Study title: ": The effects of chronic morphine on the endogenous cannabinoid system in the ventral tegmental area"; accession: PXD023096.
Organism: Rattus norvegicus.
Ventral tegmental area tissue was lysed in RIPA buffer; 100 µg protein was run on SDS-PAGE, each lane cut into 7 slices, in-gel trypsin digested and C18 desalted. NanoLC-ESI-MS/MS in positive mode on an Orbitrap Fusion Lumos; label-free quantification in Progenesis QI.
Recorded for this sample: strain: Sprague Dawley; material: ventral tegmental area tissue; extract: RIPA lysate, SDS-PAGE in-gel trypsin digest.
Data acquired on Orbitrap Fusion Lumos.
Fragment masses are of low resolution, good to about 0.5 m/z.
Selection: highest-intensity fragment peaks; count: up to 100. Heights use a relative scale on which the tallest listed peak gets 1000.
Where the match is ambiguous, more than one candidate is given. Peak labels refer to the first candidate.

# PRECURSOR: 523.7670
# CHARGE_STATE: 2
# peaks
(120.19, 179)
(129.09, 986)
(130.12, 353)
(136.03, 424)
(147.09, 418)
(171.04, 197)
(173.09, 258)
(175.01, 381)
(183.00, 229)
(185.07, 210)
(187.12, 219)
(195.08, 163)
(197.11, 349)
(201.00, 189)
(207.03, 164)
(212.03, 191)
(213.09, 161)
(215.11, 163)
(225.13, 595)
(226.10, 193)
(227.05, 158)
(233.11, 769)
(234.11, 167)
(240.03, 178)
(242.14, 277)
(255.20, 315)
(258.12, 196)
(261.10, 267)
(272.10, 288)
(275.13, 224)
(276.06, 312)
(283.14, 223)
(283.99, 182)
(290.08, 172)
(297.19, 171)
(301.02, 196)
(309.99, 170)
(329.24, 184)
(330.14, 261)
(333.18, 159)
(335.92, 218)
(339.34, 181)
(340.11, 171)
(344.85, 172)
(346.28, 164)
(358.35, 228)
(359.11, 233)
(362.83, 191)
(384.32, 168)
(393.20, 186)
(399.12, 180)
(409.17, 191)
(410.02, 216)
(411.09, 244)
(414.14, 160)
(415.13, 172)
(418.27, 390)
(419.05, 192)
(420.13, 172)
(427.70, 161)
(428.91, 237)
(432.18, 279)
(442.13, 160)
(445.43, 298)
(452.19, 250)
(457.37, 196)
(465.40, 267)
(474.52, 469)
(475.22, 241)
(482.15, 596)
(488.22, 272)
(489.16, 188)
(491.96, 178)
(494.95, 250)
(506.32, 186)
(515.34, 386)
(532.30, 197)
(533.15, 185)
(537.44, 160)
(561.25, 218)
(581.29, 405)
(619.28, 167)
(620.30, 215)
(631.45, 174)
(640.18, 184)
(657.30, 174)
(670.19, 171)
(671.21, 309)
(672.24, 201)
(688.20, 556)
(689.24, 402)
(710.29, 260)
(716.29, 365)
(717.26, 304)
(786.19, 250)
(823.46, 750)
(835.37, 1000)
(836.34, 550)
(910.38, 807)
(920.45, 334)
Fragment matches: immonium F = 120.19, y1-H2O = 129.09, y1 = 147.09, a2 = 233.11, b2 = 261.10, y2 = 275.13, b3-H3PO4 = 330.14, y8-H3PO4++ = 418.27, y4 = 445.43, p-H3PO4++ = 474.52, y5 = 532.30, b6-H3PO4 = 561.25, y6 = 619.28, y7 = 786.19, y8-H3PO4 = 835.37, y8-H3PO4 M+1 = 836.34
Proposed peptides:
#1 LFS[Phospho]SSGLKK [strong]
#2 LFSS[Phospho]SGLKK [very weak]
The fragments leave the site open.
Modifications: phosphorylation on S3; Formula: C44H76N11O16P; Matched intensity: 24%; Cleavages seen: 6 of 8; Protein: A-kinase anchor protein 12 (Akap12, Q5QD51); Protein positions: 505-513; Observed mass: 1045.519 Da